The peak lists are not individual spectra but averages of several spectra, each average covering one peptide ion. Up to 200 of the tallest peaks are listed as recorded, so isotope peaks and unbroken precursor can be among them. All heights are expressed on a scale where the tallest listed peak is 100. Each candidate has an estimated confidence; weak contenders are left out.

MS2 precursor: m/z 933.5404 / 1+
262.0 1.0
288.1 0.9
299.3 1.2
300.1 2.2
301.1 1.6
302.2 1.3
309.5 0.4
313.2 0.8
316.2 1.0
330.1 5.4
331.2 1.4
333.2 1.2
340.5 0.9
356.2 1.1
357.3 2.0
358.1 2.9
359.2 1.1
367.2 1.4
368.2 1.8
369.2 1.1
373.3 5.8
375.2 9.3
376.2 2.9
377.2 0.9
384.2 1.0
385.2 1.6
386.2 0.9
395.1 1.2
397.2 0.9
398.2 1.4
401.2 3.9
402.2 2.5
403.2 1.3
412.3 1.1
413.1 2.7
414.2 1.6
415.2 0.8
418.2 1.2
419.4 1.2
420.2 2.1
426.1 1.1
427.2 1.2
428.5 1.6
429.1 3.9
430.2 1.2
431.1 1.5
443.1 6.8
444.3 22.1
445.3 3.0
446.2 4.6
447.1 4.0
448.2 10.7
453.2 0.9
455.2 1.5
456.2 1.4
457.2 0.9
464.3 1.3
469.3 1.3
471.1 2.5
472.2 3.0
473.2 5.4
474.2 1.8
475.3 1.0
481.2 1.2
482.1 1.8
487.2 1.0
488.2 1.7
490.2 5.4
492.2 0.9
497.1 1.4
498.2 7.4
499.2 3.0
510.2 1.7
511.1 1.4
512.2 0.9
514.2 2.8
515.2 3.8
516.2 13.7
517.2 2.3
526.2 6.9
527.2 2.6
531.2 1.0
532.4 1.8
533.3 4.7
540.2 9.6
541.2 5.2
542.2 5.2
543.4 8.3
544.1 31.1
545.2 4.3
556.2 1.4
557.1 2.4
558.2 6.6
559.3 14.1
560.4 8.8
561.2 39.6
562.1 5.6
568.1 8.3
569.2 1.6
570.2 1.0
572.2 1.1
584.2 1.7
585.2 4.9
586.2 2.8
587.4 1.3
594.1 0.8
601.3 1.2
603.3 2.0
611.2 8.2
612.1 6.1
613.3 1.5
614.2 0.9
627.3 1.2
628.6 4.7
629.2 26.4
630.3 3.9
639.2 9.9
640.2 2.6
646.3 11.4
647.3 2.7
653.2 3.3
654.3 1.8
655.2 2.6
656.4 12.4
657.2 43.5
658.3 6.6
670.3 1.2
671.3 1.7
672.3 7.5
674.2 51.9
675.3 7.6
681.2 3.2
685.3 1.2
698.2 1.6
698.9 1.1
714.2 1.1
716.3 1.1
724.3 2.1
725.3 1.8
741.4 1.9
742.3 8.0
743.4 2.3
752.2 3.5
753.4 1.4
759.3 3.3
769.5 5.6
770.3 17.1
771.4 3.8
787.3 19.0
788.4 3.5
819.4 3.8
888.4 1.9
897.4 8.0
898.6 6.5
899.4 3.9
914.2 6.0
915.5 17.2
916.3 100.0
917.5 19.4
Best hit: NFIDAIIK (0.99)
Matched intensity: 35%; Bond coverage: 5 of 7
Labelled peaks: 375.2 b3+, 376.2 b3+ isotope, 444.3 y4+, 445.3 y4+ isotope, 544.1 b5-NH3+, 545.2 b5-NH3+ isotope, 559.3 y5+, 561.2 b5+, 562.1 b5+ isotope, 646.3 a6+, 656.4 b6-H2O+, 657.2 b6-NH3+, 658.3 b6-NH3+ isotope, 674.2 b6+, 675.3 b6+ isotope, 787.3 b7+, 788.4 b7+ isotope, 915.5 parent-H2O+

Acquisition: Species: Escherichia coli. Peptide fragmentation: CID. MS2 resolution: low (0.5 m/z tolerance).